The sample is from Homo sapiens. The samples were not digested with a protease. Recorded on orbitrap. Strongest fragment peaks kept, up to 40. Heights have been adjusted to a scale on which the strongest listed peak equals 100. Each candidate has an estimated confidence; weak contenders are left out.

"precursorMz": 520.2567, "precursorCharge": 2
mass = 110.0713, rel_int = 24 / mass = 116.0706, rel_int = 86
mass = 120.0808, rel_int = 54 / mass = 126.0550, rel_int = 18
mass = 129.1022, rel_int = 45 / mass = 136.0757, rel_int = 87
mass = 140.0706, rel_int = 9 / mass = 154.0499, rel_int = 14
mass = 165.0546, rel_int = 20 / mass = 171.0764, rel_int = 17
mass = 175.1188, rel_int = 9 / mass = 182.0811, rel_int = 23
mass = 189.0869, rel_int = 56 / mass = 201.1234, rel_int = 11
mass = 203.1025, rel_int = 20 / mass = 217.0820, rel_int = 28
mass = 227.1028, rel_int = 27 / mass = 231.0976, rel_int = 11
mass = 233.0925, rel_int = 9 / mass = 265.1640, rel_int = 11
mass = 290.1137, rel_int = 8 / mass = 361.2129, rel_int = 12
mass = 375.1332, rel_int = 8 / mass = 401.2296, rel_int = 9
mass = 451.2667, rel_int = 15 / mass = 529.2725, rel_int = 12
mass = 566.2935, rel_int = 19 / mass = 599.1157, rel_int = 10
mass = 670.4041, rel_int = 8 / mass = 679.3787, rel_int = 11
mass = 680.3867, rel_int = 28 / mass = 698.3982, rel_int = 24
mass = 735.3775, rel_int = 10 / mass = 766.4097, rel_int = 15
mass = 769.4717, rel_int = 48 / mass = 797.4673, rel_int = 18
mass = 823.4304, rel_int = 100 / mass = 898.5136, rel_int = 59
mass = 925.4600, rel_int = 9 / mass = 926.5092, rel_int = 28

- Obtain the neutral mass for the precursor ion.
  1038.499 Da; that is (m/z − 1.00728) times 2.

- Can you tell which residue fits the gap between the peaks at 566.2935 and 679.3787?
  Gap: 113.0852 | Match: leucine or isoleucine (L/I) | Residue mass: 113.0841

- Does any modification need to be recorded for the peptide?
  No, nothing to report.

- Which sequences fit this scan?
  SEGSLDRLY
Confidence: 99%
Other contenders: n/a

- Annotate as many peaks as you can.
    823.4304 y7
  136.0757 imm. Y
  189.0869 a2
  217.0820 b2
  182.0811 y1
  566.2935 y4
  451.2667 y3
  766.4097 y6
  679.3787 y5

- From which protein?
  Ubiquitin carboxyl-terminal hydrolase 11 (USP11, P51784), residues 247 to 255.

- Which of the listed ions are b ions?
  b2.

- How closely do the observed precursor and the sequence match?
  Theoretical m/z 520.2564; mass error +0.6 ppm.

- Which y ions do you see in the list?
  y1, y3, y4, y5, y6 and y7.